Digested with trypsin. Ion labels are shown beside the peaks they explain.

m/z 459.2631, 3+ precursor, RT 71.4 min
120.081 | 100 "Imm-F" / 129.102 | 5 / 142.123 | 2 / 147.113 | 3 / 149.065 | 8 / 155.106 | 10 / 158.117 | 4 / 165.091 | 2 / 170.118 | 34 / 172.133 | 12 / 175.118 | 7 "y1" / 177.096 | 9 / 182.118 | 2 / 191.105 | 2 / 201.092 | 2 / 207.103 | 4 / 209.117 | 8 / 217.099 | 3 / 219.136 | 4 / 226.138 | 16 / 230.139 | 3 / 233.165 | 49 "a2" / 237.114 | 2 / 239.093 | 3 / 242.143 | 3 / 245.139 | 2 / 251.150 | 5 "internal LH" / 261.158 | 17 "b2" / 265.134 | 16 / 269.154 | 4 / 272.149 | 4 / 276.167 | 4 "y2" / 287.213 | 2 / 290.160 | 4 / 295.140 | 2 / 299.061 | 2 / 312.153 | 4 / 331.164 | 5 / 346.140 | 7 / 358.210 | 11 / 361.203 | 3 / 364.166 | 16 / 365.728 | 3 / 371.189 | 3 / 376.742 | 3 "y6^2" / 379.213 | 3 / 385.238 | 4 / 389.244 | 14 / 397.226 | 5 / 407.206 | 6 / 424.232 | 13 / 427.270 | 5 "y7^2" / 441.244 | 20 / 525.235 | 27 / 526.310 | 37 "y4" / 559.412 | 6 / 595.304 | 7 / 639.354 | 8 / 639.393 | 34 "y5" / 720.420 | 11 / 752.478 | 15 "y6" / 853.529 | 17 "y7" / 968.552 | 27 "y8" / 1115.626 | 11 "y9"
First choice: FIFDTLLHLTR - 99%
Molecular formula: C66H102N16O16; Calculated monoisotopic mass: 1374.7660 Da; Cleavages seen: 8 of 10; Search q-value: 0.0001; Observed mass: 1374.767 Da